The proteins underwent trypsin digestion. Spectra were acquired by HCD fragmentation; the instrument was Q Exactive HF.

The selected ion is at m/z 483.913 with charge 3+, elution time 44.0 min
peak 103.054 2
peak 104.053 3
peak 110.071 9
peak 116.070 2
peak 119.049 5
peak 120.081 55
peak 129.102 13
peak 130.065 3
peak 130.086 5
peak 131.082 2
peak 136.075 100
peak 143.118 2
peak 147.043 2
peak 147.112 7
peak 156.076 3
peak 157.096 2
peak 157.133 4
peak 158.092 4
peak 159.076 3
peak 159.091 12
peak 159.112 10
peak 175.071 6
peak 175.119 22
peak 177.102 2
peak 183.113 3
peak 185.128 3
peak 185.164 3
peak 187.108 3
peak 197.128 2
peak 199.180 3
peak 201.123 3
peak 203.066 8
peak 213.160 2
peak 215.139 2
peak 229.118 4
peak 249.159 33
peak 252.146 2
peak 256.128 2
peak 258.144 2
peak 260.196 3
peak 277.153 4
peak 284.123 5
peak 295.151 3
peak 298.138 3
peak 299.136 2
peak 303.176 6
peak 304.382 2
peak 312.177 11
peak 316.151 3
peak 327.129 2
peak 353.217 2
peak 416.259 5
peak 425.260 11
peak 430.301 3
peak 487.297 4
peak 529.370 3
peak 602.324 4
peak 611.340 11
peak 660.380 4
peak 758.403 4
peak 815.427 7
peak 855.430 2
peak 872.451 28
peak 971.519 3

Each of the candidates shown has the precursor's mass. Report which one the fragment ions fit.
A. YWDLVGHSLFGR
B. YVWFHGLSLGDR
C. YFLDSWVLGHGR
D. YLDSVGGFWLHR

Option D.

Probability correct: 0.99
Fragment annotation: imm(H) at 110.071; imm(F) at 120.081; VG-CO internal at 129.102; imm(Y) at 136.075; VG internal at 157.096; y1-NH3 at 158.092; imm(W) at 159.091; SV-CO internal at 159.112; DS-CO internal at 175.071; y1 at 175.119; SV internal at 187.108; LD-CO internal at 201.123; DS internal at 203.066; LD internal at 229.118; a2 at 249.159; b2 at 277.153; y2-NH3 at 295.151; LDS-H2O internal at 298.138; y2 at 312.177; LDS internal at 316.151; y3 at 425.260; y4 at 611.340; y5 at 758.403; y6 at 815.427; y7-NH3 at 855.430; y7 at 872.451; y8 at 971.519